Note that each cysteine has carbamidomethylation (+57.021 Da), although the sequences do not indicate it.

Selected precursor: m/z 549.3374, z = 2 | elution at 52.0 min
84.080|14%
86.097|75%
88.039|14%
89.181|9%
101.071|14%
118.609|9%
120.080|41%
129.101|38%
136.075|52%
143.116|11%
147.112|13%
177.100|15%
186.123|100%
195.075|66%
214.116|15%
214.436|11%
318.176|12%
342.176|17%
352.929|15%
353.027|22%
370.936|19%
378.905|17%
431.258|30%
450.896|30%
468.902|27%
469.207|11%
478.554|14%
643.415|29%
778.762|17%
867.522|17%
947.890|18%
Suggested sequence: NVQLLVIGNK (secure)
Modified residues: none | Intensity explained: 47% | Observed mass: 1096.660 Da | Residues whose order the peaks leave open: N1-V2, L5-V6, G8-N9
Peak identities: 84.080 -> immonium K-NH3, 86.097 -> immonium L/I, 101.071 -> immonium Q, 129.101 -> y1-H2O, 147.112 -> y1, 186.123 -> a2, 214.116 -> b2, 318.176 -> y3, 342.176 -> b3, 431.258 -> y4, 643.415 -> y6, 867.522 -> y8-NH3

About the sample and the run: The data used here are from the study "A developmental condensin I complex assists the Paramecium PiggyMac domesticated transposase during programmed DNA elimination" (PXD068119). Sample organism: Paramecium tetraurelia. Cleaved with trypsin. For these measurements the instrument was timsTOF Pro 2.